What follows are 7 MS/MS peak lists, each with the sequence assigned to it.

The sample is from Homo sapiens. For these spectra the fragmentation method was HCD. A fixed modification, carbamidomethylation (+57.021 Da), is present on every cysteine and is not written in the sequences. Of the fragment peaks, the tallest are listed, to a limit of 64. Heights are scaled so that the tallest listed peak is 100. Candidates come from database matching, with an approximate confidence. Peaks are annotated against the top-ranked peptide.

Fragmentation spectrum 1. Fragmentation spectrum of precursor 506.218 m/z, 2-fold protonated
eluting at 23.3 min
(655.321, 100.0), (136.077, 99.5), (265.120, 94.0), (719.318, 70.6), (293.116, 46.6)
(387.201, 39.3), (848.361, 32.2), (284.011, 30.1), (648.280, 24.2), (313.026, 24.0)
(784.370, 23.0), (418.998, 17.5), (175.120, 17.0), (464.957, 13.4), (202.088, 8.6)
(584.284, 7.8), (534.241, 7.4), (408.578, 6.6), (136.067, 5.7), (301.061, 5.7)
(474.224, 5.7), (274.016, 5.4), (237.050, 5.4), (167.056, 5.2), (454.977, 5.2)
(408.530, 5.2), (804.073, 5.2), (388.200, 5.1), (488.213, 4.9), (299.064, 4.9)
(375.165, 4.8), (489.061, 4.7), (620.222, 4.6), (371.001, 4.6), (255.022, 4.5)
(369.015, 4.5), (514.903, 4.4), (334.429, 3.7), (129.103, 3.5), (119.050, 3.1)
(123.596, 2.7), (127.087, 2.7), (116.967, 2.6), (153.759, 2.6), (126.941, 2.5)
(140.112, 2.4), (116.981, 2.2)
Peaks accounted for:
136.08: immonium Y
175.12: y1
265.12: a2
293.12: b2
387.20: y3
534.24: y4
584.28: y5-CH4SO
648.28: y5
655.32: y6-CH4SO
719.32: y6
848.36: y7
Candidates, best first:
1. YEANM[Oxidation]PDR (0.99)
Bond coverage: 6 of 7 | Organism: Homo sapiens | Measured neutral mass: 1010.421 Da

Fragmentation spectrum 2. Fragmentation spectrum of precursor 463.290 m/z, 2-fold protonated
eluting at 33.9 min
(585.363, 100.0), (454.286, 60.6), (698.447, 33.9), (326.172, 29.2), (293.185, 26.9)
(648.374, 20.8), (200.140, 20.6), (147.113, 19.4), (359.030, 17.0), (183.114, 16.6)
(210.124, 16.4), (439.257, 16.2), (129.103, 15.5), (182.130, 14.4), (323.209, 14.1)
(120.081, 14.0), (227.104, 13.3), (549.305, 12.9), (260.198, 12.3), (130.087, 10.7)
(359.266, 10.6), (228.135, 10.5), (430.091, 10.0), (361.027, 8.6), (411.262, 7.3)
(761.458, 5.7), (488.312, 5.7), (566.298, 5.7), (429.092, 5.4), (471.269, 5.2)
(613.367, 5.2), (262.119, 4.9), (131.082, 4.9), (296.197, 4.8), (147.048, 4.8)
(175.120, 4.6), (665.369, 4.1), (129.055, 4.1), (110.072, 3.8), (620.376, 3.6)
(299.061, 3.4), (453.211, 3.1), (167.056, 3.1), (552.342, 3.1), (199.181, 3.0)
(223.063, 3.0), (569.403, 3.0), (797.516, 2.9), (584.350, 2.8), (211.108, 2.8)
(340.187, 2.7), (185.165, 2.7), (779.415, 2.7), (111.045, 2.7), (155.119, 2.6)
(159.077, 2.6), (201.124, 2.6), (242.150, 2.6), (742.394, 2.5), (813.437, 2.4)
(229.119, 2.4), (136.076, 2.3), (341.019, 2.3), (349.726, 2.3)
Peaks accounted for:
129.10: y1-H2O
130.09: y1-NH3
147.11: y1
200.14: a2
201.12: int. EV-CO
210.12: b2-H2O
211.11: b2-NH3
227.10: int. PE
228.14: b2
229.12: int. EV
260.20: y2
293.19: y5++
323.21: b3-H2O
326.17: int. PEV
340.19: int. IPE
349.73: y6++
359.27: y3
439.26: int. VIPE
454.29: prec-H2O++
488.31: y4
549.31: b5-H2O
585.36: y5
648.37: b6-H2O
698.45: y6
761.46: b7-H2O
797.52: y7
Candidates, best first:
1. QVIPEVIK (0.99)
Bond coverage: 7 of 7 | Organism: Homo sapiens | Measured neutral mass: 924.565 Da

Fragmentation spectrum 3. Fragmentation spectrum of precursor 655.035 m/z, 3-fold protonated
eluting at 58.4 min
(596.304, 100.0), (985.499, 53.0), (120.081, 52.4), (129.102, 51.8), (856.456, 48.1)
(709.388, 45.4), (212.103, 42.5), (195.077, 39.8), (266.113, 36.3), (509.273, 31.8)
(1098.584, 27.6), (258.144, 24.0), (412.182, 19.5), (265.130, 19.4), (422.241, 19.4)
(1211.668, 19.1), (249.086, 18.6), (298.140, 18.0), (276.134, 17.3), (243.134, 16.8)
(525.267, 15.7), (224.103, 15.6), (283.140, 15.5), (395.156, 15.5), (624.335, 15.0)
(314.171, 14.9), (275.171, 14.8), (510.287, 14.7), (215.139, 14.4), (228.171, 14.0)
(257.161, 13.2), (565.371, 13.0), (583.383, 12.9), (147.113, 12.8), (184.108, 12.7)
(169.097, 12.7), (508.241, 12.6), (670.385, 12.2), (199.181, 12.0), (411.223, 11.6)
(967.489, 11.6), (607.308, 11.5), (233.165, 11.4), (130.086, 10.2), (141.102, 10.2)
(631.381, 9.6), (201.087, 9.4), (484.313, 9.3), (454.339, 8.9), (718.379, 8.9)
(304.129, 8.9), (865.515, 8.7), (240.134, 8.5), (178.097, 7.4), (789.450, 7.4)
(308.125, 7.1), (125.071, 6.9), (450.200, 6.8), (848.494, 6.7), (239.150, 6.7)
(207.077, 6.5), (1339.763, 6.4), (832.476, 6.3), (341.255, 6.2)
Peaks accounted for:
120.08: immonium F
129.10: a1
130.09: y1-NH3
147.11: y1
215.14: int. IE-CO
243.13: int. IE
257.16: y2-H2O
258.14: y2-NH3
275.17: y2
276.13: int. FQ
422.24: y3
450.20: int. SSFQ
484.31: int. KLIE
509.27: y4
596.30: y5
670.39: y11++
709.39: y6
848.49: b7-NH3
856.46: y7
967.49: y8-H2O
985.50: y8
1098.58: y9
1211.67: y10
1339.76: y11
Candidates, best first:
1. [Carbamyl]-LKNQPKLIEFLSSFQK (0.90)
Bond coverage: 11 of 15 | Organism: Homo sapiens | Measured neutral mass: 1962.083 Da

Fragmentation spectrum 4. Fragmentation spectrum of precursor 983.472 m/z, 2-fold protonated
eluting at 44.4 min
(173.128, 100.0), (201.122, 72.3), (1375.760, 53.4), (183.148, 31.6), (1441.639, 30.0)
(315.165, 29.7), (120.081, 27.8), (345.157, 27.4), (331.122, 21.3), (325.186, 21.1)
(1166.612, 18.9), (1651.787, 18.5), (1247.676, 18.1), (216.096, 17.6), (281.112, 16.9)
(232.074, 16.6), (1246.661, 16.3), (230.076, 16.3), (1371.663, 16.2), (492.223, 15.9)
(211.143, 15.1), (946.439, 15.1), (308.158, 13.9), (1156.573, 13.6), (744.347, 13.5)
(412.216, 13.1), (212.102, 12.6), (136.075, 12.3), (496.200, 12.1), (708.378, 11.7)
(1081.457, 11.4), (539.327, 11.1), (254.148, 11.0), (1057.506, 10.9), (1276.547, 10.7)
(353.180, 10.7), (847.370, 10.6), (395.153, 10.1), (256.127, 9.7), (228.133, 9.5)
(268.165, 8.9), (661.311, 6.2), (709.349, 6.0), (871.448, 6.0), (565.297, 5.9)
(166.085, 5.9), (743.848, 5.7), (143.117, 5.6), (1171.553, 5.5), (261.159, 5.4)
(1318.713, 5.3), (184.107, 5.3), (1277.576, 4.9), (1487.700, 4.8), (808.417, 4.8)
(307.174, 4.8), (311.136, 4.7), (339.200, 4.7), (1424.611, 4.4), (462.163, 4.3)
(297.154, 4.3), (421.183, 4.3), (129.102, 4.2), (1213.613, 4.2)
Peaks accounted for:
120.08: immonium F
136.08: immonium Y
166.09: y1
173.13: a2
183.15: int. PL-CO
184.11: int. NP-CO
201.12: b2
211.14: int. PL
212.10: int. NP
216.10: int. TN
228.13: int. IN
230.08: int. ND
268.17: int. PLG
281.11: y2
297.15: b3-H2O
315.17: b3
325.19: int. INP
331.12: int. TND
395.15: y3
412.22: b4
496.20: y4
565.30: b6-NH3
1081.46: y9
1371.66: b13
1424.61: y13-NH3
1441.64: y13
1651.79: y15
Candidates, best first:
1. SINPLGGFVHYGEVTNDF (0.99)
Bond coverage: 10 of 17 | Organism: Homo sapiens | Measured neutral mass: 1964.929 Da

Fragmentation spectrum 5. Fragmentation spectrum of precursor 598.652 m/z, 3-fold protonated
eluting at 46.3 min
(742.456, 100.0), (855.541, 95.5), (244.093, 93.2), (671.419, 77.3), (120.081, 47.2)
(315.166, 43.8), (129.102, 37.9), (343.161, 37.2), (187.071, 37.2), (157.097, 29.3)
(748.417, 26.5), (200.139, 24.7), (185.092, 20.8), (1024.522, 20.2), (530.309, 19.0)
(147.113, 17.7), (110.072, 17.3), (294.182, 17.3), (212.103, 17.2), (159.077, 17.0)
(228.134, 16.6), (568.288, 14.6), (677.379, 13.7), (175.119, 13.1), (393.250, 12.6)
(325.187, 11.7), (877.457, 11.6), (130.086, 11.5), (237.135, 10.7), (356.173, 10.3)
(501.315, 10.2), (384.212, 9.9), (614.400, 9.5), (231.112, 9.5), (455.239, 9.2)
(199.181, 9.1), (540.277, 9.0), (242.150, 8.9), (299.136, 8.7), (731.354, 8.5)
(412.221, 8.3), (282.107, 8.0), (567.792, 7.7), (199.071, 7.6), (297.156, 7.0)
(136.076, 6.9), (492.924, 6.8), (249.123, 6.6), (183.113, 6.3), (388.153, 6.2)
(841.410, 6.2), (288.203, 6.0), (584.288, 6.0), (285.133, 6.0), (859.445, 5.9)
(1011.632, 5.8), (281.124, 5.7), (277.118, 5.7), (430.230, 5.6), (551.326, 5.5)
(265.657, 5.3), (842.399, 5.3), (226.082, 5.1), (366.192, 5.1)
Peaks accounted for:
110.07: immonium H
120.08: immonium F
129.10: y1-H2O
130.09: y1-NH3
147.11: y1
265.66: y4++
294.18: y2
356.17: int. AFH
393.25: y3
430.23: y7-H2O++
455.24: int. AFHV
530.31: y4
567.79: y9-H2O++
568.29: y9-NH3++
677.38: y5
748.42: y6
859.45: y7-H2O
877.46: y7
1024.52: y8
Candidates, best first:
1. [Carbamyl]-KSRNIQFEAFHVFK (0.98)
Bond coverage: 8 of 13 | Organism: Homo sapiens | Measured neutral mass: 1792.934 Da

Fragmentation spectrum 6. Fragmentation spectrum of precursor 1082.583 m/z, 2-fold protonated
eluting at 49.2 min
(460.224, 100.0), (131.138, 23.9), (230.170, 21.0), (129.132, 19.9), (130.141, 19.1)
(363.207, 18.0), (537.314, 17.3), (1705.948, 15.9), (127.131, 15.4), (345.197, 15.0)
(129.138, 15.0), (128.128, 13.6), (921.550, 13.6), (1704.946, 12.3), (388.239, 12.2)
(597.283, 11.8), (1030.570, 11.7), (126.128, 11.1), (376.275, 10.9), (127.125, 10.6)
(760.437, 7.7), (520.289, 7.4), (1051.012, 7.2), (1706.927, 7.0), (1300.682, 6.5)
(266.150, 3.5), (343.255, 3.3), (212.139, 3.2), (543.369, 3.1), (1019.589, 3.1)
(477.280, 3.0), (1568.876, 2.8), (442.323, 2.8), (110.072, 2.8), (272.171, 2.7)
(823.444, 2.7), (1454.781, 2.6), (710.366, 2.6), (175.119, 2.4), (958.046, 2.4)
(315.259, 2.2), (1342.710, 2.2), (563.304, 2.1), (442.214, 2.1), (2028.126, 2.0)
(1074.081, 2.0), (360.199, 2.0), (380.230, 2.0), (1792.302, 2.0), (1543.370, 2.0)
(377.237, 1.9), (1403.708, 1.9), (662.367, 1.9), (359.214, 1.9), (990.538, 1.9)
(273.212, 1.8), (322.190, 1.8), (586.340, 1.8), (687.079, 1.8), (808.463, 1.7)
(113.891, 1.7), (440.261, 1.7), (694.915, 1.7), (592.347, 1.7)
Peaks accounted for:
110.07: immonium H
175.12: y1
212.14: b2-H2O
272.17: y2
440.26: y4
520.29: y5-NH3
537.31: y5
808.46: y8
921.55: y9
1704.95: y16
1705.95: y16 iso1
Candidates, best first:
1. TKDNHLLGTFDLTGIPPAPR via the M+1 peak (0.85)
Bond coverage: 7 of 19 | Organism: Homo sapiens | Measured neutral mass: 2163.151 Da (M+1 peak)

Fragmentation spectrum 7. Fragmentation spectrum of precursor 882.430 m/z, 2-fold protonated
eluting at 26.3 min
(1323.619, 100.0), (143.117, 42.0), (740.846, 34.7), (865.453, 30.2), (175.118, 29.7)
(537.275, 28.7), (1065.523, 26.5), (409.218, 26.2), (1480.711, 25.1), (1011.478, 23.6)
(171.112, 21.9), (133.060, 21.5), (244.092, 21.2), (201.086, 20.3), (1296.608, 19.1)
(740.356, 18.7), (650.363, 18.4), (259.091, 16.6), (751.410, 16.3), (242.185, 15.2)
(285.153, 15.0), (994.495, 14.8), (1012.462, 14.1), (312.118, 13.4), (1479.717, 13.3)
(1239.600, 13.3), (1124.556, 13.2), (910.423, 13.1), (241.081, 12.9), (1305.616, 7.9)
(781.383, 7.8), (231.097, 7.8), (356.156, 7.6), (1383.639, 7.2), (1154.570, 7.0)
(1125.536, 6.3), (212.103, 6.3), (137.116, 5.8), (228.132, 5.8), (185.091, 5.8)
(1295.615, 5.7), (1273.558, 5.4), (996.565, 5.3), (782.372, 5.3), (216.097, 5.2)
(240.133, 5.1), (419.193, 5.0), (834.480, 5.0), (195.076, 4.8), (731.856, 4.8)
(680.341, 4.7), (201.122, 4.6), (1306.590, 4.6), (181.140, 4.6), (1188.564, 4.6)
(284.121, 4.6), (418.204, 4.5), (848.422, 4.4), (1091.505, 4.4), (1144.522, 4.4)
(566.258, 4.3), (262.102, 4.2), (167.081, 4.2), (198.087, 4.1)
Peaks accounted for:
175.12: y1
198.09: int. NT-H2O
201.09: int. EA
216.10: int. NT
231.10: int. EE-CO
241.08: int. EE-H2O
244.09: int. EN
259.09: int. EE
285.15: b2
409.22: y3
537.28: y4
650.36: y5
731.86: y12-NH3++
740.36: y12++
751.41: y6
848.42: y7-NH3
865.45: y7
994.50: y8
1065.52: y9
1305.62: y11-H2O
1306.59: y11-NH3
1323.62: y11
1479.72: y12
Candidates, best first:
1. [Carbamyl]-LQREEAENTLQSFR (0.90)
Bond coverage: 10 of 13 | Organism: Homo sapiens | Measured neutral mass: 1762.845 Da
Probably mixed in: VANPSGNLTETYVQDR (2+, m/z 882.43): b2 171.11, y3 418.20, y6 781.38, y7 910.42, y8 1011.48, y9 1124.56, y11 1295.62